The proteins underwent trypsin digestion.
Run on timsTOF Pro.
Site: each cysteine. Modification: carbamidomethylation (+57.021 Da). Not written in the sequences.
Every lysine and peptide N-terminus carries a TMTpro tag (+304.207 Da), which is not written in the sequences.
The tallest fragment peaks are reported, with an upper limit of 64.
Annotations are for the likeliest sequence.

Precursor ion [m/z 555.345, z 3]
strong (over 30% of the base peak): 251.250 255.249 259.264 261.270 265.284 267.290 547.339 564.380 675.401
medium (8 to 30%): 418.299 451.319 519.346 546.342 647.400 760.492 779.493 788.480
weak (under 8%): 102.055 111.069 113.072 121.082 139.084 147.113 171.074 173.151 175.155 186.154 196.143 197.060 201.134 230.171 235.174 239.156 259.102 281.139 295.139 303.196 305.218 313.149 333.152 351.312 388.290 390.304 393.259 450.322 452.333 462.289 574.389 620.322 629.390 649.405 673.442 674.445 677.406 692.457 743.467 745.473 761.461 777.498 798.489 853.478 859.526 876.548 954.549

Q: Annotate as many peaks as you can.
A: y1 +K at 451.319, y3 +QL at 692.457, y4 +S at 779.493, y5 +P at 876.548, b1 +L at 418.299, b2 +E at 547.339, b3 +Q at 675.401, b4 +L at 788.480, y5-17 at 859.526, b6-18 at 954.549, a1 at 390.304, a2 at 519.346, a3 at 647.400, a4 at 760.492, int(PSQ-18) at 295.139, int(PSQ) at 313.149, imm. E at 102.055

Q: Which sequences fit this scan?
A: LEQLPSQLK
Estimated probability: 99%

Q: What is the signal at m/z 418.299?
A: m/z 418.299 is identified as b1, representing the first residue (L), charge 1+.

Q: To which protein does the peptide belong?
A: Glutathione S-transferase (H671_1g2859, A0A061IJD0), residues 134 to 142; the same sequence is also encoded elsewhere (other genes: 1).

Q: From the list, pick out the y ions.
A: y1, y3, y4 and y5.